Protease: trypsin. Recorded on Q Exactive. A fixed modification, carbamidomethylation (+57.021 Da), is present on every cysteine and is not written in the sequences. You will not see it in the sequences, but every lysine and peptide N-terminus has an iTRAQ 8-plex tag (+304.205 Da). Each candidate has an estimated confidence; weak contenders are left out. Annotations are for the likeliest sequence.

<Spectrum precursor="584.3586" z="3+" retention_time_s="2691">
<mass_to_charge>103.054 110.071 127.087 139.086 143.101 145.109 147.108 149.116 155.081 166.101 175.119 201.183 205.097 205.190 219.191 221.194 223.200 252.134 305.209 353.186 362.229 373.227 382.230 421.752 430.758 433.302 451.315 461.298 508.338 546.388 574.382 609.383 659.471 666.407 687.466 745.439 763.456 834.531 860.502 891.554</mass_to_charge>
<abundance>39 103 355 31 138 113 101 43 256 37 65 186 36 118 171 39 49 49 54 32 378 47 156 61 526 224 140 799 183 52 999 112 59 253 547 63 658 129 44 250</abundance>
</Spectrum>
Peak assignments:
internal-GP-CO: 127.087
internal-GP: 155.081
internal-FG: 205.097
internal-GPP: 252.134
tag ion: 305.209
b1: 362.229
y5-H2O(2+): 373.227
y5(2+): 382.230
y6-H2O(2+): 421.752
y6(2+): 430.758
a2: 433.302
y1: 451.315
b2: 461.298
y2: 508.338
a3: 546.388
b3: 574.382
y3: 609.383
a4: 659.471
y4: 666.407
b4: 687.466
y5-H2O: 745.439
y5: 763.456
b5: 834.531
y6: 860.502
b6: 891.554
Proposed peptide: GVLLFGPPGTGK, probability 99%
Modified residues: only the fixed ones | Formula: C68[13C]14H135N19[15N]2O20 | Share of listed intensity explained: 84% | Cleavages seen: 11 of 11 | Neutral mass: 1750.054 Da | Order not shown by the fragments: none